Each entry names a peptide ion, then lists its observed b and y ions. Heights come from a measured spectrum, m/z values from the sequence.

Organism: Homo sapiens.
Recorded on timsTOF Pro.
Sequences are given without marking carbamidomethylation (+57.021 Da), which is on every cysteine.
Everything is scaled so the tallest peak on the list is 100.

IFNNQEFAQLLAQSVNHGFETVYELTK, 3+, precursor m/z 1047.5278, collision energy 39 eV
[248.160, 100] = y(2); [489.246, 55] = b(4); [490.287, 35] = y(4); [617.304, 62] = b(5); [653.350, 38] = y(5); [746.347, 41] = b(6); [812.404, 75] = y(14)^2; [853.467, 39] = y(7); [876.434, 71] = y(15)^2; [893.415, 43] = b(7);
[911.952, 42] = y(16)^2; [964.452, 42] = b(8); [1025.036, 42] = y(18)^2; [1092.511, 5] = b(9); [1262.640, 53] = y(22)^2; [1440.712, 20] = y(25)^2

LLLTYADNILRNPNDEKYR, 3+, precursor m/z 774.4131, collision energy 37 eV
[340.259, 96] = b(3); [441.307, 70] = b(4); [595.320, 65] = y(4); [596.297, 100] = y(9)^2; [766.402, 26] = y(12)^2; [859.434, 64] = y(14)^2; [921.442, 42] = y(7); [940.966, 40] = y(15)^2; [991.490, 54] = y(16)^2; [992.529, 76] = b(17)^2;
[1048.032, 46] = y(17)^2

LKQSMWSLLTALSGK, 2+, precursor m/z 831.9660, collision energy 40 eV
[404.250, 59] = y(4); [457.277, 100] = b(4); [475.287, 61] = y(5); [576.335, 41] = y(6); [588.317, 66] = b(5); [689.419, 44] = y(7); [774.397, 75] = b(6); [802.503, 47] = y(8); [861.429, 71] = b(7); [889.535, 99] = y(9);
[974.513, 62] = b(8); [1075.615, 67] = y(10); [1206.655, 42] = y(11); [1293.687, 22] = y(12); [1421.746, 82] = y(13)

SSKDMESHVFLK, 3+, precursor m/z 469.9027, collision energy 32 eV
[275.121, 8] = b(5)^2; [407.265, 46] = y(3); [418.193, 36] = b(4); [451.687, 100] = b(8)^2; [506.334, 60] = y(4); [549.234, 71] = b(5); [643.393, 100] = y(5); [730.425, 57] = y(6); [765.308, 53] = b(7); [859.467, 71] = y(7);
[902.367, 33] = b(8); [990.508, 59] = y(8)

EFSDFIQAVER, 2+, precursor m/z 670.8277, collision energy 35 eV
[304.162, 89] = y(2); [364.150, 43] = b(3); [403.230, 100] = y(3); [474.267, 79] = y(4); [479.177, 76] = b(4); [602.326, 48] = y(5); [626.246, 8] = b(5); [715.410, 78] = y(6); [862.478, 53] = y(7); [977.505, 51] = y(8);
[1064.537, 72] = y(9)

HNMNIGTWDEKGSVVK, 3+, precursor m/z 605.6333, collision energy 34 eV
[305.642, 89] = b(5)^2; [334.153, 100] = b(6)^2; [383.150, 54] = b(3); [489.303, 73] = y(5); [497.193, 37] = b(4); [617.398, 71] = y(6); [667.298, 57] = b(6); [746.441, 39] = y(7); [768.346, 43] = b(7); [861.468, 45] = y(8);
[1047.547, 54] = y(9); [1069.452, 16] = b(9); [1148.595, 10] = y(10); [1198.495, 40] = b(10); [1205.616, 68] = y(11)

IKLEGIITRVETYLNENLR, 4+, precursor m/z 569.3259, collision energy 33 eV
[355.270, 82] = b(3); [402.246, 41] = y(3); [531.289, 100] = y(4); [626.885, 54] = b(11)^2; [645.331, 54] = y(5); [677.409, 75] = b(12)^2; [758.416, 55] = y(6); [960.513, 44] = y(16)^2; [1507.786, 7] = y(12)

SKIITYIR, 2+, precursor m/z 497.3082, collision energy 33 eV
[329.218, 54] = b(3); [451.266, 83] = y(3); [552.314, 89] = y(4); [665.398, 100] = y(5); [778.482, 86] = y(6)

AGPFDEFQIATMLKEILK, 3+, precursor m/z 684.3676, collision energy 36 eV
[260.197, 99] = y(2); [373.187, 44] = b(4); [373.281, 50] = y(3); [488.214, 39] = b(5); [488.299, 96] = y(8)^2; [502.324, 14] = y(4); [523.818, 89] = y(9)^2; [580.360, 100] = y(10)^2; [630.419, 38] = y(5); [644.389, 65] = y(11)^2;
[717.923, 48] = y(12)^2; [743.503, 35] = y(6); [764.325, 56] = b(7); [782.444, 78] = y(13)^2; [839.958, 44] = y(14)^2; [874.543, 28] = y(7); [892.384, 35] = b(8); [913.492, 63] = y(15)^2; [975.591, 17] = y(8); [1005.468, 30] = b(9);
[1046.628, 64] = y(9); [1159.712, 42] = y(10)

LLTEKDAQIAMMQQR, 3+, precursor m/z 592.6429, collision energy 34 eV
[293.184, 7] = b(5)^2; [303.178, 46] = y(2); [431.236, 58] = y(3); [450.245, 87] = b(8)^2; [562.277, 76] = y(4); [585.361, 10] = b(5); [660.332, 100] = y(11)^2; [693.317, 83] = y(5); [737.376, 67] = b(13)^2; [764.354, 54] = y(6);
[771.425, 73] = b(7); [775.377, 53] = y(13)^2; [877.438, 60] = y(7); [899.483, 89] = b(8); [1005.497, 15] = y(8); [1012.567, 46] = b(9); [1076.534, 68] = y(9); [1191.561, 50] = y(10)

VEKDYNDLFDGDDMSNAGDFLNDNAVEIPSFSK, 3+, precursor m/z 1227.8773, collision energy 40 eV
[468.245, 35] = y(4); [565.298, 100] = y(5); [678.382, 41] = y(6); [749.346, 58] = b(6); [807.425, 66] = y(7); [829.338, 44] = b(14)^2; [906.493, 31] = y(8); [965.394, 32] = b(17)^2; [969.466, 41] = y(18)^2; [977.457, 66] = b(8);
[1181.494, 6] = b(21)^2; [1353.051, 54] = b(24)^2; [1388.569, 78] = b(25)^2; [1433.727, 6] = y(13); [1438.104, 32] = b(26)^2

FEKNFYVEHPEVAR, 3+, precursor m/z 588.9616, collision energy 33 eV
[286.164, 25] = y(5)^2; [354.693, 33] = y(6)^2; [468.749, 29] = y(8)^2; [474.267, 43] = y(4); [529.253, 38] = b(8)^2; [550.280, 24] = y(9)^2; [571.320, 100] = y(5); [597.783, 38] = b(9)^2; [680.836, 22] = y(11)^2; [708.379, 31] = y(6);
[837.421, 20] = y(7); [936.490, 19] = y(8); [1057.499, 12] = b(8); [1099.553, 22] = y(9); [1246.621, 7] = y(10)

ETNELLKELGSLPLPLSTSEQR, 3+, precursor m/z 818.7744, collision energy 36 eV
[474.183, 72] = b(4); [564.306, 74] = y(10)^2; [707.332, 66] = y(6); [712.885, 100] = b(13)^2; [917.469, 77] = y(8); [1030.553, 75] = y(9); [1076.573, 89] = b(20)^2; [1127.594, 42] = b(10); [1127.605, 48] = y(10); [1163.137, 9] = y(21)^2;
[1214.626, 9] = b(11)